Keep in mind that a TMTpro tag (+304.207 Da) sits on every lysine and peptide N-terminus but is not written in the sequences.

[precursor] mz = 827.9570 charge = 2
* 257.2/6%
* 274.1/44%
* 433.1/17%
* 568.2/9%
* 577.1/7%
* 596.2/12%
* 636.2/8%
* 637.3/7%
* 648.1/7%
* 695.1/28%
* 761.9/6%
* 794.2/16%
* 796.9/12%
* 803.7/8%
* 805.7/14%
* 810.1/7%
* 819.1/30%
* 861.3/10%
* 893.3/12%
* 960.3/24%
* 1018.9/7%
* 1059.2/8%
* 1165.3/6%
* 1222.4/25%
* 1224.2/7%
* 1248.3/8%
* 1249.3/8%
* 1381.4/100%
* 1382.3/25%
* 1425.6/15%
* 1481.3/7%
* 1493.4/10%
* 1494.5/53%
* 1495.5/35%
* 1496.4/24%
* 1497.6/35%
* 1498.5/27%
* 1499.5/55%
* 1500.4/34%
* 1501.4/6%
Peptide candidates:
1. QYVVVNASTDVR (99%)
Mods: only the fixed ones | Formula: C66[13C]7H120N18[15N]2O23 | Monoisotopic mass: 1653.9011 Da | Share of listed intensity explained: 51% | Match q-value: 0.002 | Neutral mass: 1653.899 Da
Peak labels: y2 at 274.1, b1 at 433.1, a2 at 568.2, y5 at 577.1, b2 at 596.2, y6 at 648.1, b3 at 695.1, b4 at 794.2, parent-H2O^2 at 819.1, y8 at 861.3, b5 at 893.3, y9 at 960.3, y10 at 1059.2, b8 at 1165.3, y11 at 1222.4, b9-H2O at 1248.3, b9-NH3 at 1249.3, b10 at 1381.4, b10 iso1 at 1382.3

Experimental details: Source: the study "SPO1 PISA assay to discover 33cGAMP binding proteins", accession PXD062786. Sample organism: Bacillus phage SPO1. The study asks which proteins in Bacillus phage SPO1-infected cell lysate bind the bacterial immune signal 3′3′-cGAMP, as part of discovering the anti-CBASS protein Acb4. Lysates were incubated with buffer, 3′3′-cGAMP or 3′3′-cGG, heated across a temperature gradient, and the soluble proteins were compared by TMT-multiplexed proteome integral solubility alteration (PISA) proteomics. Infected lysate plus ligand (200 µM) heated 48–58 °C; soluble fraction reduced, alkylated, precipitated, trypsin/LysC digested, TMTpro 16-plex labelled, pooled, high-pH fractionated (6); Orbitrap Eclipse with FAIMS, 180-min nanoLC, SPS-MS3 quantification. Sample details: material: phage-infected cell lysate; extract: soluble protein after heat treatment (PISA); multiplexed conditions: buffer control, 3′3′-cGAMP 200 µM, 3′3′-cGG 200 µM; heat gradient 48–58 °C. Digestion was done with trypsin. Spectra from Orbitrap Eclipse, fragmentation method CID. Fragment m/z values are accurate only to about 0.5.